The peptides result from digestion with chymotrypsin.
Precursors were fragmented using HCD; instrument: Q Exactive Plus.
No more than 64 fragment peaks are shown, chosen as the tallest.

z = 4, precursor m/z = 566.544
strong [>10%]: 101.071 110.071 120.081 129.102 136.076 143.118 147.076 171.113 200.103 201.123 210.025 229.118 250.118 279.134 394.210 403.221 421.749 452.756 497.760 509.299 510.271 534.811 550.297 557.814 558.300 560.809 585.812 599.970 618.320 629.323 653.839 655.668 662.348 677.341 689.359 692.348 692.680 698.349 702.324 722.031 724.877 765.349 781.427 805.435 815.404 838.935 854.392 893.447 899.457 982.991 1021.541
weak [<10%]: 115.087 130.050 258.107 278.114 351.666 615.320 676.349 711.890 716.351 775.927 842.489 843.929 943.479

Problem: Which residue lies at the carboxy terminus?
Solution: Tyrosine, written Y.

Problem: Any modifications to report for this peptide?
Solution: The answer is yes: carbamidomethylation on C4.

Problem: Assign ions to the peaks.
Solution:
101.07  imm. Q
136.08  imm. Y
143.12  a2
171.11  b2
200.10  AQ internal
201.12  DL-CO internal
229.12  DL internal
258.11  AAD internal
279.13  y2
351.67  b6^2+
560.81  y9^2+
618.32  y10^2+
653.84  y11^2+
655.67  y17^3+
662.35  b18^3+
677.34  b13-NH3^2+
689.36  y12^2+
698.35  y18^3+
702.32  b6
722.03  y19^3+
724.88  y13^2+
765.35  y6
781.43  y14^2+
815.40  b7
838.94  y15^2+
893.45  y7
982.99  y17^2+
1021.54  y8

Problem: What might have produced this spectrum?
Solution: VAQC(cam)KDLAAADVKKQRSDPY (confidence 99%)

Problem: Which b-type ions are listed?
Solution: b2, b6, b7 and b18.

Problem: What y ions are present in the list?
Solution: y2, y6, y7, y8, y9, y10, y11, y12, y13, y14, y15, y17, y18 and y19.

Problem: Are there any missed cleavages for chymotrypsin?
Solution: Number missed: 1, directly after L7.

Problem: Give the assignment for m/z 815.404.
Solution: At m/z 815.404 the ion is b7, which denotes the first 7 residues (VAQCKDL), charge 1+.